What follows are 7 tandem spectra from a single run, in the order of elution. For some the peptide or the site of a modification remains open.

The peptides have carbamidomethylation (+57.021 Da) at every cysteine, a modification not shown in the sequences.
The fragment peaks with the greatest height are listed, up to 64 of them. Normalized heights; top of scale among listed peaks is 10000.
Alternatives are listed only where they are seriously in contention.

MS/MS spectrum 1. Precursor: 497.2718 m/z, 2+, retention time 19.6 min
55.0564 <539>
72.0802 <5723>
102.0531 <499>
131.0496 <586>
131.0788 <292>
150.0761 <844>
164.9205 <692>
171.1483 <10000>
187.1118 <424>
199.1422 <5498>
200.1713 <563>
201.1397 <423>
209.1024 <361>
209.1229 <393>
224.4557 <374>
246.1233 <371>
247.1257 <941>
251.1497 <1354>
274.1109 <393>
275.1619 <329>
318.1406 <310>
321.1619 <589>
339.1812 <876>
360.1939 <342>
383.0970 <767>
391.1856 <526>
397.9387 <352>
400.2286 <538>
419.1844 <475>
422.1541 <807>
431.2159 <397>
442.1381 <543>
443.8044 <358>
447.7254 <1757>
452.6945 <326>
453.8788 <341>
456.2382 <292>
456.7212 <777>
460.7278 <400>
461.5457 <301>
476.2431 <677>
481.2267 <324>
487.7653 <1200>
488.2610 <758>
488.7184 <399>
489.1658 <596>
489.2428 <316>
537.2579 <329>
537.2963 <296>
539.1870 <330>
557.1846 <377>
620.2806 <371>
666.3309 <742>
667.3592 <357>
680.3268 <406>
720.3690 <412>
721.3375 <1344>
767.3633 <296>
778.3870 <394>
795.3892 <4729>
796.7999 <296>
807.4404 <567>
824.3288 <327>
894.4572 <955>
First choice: unidentified

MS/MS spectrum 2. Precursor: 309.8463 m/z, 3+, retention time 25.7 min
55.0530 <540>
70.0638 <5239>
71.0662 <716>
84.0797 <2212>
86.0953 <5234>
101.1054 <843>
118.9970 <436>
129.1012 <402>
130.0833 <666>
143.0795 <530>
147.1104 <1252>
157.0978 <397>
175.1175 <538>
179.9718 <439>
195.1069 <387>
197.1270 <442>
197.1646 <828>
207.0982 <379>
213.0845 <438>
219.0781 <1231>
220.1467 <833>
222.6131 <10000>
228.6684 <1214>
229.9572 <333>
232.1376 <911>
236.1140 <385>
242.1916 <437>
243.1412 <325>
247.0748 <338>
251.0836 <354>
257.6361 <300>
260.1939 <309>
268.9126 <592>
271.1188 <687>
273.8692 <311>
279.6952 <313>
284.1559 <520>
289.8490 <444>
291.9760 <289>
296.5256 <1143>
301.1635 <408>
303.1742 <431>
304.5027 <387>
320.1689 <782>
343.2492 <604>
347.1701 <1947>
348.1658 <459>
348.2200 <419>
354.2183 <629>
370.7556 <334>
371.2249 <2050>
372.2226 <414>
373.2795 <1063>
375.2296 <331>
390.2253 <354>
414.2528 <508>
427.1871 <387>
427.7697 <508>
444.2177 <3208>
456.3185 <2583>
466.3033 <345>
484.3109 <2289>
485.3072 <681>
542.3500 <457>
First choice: unassigned

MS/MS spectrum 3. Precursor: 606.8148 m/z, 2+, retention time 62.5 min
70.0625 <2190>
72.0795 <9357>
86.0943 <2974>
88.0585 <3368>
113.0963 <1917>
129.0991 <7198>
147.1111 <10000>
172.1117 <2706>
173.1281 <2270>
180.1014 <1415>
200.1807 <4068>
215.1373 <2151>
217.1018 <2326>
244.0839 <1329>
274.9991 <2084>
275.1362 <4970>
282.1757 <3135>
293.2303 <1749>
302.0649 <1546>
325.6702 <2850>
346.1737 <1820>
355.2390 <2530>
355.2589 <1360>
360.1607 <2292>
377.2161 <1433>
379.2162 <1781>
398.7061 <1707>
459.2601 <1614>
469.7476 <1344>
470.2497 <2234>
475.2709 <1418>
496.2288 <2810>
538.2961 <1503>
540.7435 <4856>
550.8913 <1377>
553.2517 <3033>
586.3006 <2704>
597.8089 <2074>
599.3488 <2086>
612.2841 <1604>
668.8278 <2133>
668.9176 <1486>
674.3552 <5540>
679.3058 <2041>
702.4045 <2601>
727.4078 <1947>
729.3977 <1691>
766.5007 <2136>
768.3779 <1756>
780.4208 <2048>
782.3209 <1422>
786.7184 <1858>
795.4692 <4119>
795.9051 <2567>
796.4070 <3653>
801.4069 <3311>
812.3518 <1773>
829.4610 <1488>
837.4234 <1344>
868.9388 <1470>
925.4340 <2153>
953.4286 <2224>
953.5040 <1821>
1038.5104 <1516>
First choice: not identified

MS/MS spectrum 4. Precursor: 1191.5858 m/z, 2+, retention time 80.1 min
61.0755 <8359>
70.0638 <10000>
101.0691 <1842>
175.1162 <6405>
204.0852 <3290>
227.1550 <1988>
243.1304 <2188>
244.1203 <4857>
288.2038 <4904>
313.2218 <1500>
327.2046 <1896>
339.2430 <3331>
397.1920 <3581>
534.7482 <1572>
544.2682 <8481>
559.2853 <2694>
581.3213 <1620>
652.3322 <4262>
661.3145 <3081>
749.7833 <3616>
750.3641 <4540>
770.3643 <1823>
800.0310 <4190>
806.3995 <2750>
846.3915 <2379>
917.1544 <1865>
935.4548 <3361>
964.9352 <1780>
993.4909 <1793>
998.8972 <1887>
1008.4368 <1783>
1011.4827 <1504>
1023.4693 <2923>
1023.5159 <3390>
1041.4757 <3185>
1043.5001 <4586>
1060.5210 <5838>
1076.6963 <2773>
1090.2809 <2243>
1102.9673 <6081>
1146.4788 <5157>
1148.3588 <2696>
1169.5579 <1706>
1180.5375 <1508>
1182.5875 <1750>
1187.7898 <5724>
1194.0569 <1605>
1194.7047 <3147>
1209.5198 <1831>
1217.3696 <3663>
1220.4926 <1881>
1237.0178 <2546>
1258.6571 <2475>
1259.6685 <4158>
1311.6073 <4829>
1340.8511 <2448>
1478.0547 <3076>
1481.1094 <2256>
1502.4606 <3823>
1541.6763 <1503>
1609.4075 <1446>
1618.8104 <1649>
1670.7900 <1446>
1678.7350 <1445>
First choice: no confident match

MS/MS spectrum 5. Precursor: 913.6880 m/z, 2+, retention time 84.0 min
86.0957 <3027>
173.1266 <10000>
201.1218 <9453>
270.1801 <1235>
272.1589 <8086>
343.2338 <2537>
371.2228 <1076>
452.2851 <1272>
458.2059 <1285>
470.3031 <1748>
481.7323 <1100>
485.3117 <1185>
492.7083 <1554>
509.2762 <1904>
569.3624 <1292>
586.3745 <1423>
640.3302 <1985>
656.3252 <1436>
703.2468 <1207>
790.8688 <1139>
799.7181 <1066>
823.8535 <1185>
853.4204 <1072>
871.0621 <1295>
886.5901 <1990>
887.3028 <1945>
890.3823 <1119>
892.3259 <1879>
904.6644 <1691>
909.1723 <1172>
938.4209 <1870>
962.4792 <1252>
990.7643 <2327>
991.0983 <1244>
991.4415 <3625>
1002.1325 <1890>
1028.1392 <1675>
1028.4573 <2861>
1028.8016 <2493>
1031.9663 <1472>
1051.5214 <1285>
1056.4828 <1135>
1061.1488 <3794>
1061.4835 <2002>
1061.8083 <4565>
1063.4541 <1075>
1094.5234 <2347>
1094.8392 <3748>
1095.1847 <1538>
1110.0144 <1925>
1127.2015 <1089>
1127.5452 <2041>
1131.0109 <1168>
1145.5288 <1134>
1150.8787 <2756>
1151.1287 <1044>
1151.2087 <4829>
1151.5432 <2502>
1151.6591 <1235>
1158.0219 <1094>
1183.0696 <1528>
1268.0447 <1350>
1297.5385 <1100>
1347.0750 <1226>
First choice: none found

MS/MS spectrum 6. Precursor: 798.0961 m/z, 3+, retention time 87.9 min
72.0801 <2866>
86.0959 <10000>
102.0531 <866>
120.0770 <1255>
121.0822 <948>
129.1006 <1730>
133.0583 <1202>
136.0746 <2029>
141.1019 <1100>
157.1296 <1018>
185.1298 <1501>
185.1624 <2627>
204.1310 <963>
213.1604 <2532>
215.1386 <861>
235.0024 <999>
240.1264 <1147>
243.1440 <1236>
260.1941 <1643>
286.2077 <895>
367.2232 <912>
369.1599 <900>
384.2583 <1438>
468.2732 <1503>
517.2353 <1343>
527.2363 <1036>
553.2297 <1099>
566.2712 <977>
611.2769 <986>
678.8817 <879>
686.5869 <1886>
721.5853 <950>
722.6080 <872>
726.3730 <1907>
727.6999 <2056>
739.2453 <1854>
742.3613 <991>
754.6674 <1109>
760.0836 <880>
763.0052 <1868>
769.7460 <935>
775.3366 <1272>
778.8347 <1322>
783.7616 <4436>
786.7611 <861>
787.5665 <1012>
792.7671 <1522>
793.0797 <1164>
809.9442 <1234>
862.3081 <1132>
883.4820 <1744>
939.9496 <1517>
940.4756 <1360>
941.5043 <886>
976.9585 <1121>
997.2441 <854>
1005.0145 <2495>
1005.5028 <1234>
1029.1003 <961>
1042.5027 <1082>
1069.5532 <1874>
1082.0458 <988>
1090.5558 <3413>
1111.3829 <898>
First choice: unidentified

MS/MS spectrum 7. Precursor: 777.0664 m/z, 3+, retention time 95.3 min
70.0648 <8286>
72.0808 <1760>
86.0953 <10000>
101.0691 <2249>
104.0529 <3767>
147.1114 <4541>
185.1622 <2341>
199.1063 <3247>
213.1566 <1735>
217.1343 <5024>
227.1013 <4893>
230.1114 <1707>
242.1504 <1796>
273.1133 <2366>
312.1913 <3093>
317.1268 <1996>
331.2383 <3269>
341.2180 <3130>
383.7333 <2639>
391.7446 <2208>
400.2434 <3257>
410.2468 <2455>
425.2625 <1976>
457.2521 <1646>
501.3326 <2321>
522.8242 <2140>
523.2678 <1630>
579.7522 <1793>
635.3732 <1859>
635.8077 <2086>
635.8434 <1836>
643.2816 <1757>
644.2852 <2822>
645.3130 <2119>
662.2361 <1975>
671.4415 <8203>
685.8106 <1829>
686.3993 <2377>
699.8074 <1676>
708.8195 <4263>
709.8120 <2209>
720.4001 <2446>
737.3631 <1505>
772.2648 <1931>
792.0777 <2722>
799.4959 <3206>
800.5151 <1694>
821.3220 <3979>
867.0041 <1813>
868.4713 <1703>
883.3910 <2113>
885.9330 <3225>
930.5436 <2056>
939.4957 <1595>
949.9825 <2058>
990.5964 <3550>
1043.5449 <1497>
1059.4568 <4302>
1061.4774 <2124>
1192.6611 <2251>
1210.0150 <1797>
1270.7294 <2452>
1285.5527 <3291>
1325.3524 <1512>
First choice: no confident match
A peptide near this m/z would explain some peaks: VLGASMCGPDAPEIMQGIAVALK (3+), giving y1 147.1114, b4 341.2180, y7 671.4415, y9 930.5436, b11 1059.4568, b13 1285.5527

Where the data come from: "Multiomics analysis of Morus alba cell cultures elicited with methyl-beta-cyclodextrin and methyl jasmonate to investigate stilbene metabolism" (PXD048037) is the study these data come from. Sample species: Morus alba. Cleaved with trypsin. The instrument was 6550 iFunnel Q-TOF LC/MS, and the fragmentation method was CID.